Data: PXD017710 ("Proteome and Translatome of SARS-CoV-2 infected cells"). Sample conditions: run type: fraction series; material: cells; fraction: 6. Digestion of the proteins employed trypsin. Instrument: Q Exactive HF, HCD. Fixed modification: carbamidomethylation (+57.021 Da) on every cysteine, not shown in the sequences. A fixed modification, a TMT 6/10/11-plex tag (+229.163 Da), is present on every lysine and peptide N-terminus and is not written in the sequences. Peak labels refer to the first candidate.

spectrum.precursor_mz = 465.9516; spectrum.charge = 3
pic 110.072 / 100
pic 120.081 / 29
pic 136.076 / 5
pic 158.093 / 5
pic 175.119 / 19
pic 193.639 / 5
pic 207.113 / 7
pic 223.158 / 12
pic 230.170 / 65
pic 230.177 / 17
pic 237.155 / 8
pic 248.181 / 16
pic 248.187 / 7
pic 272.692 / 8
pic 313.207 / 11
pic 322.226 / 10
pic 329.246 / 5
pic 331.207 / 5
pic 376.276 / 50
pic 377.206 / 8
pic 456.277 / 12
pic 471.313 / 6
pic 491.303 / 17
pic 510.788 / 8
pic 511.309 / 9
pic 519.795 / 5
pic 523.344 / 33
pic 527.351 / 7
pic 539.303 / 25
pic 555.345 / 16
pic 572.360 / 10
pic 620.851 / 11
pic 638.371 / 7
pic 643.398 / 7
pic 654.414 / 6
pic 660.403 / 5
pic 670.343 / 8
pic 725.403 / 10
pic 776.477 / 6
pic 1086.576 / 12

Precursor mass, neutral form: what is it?
Computed: 1394.833 Da. Method: (m/z − 1.00728) × 3.

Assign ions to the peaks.
immonium F (120.081) | b1^2 (193.639) | cleaved tag (230.170) | b2^2 (237.155) | y1 (376.276) | b2-NH3 (456.277) | y2 (491.303) | b7^2 (510.788) | b3-NH3 (555.345) | y3 (638.371) | b4-NH3 (654.414) | y4 (725.403)

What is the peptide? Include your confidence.
RSVVSFDK
Est. probability: 0.99

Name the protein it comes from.
Scaffold attachment factor B1 (SAFB, Q15424), residues 600 to 607.

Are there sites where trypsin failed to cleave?
Cleavage did not occur after R1; the total is 1.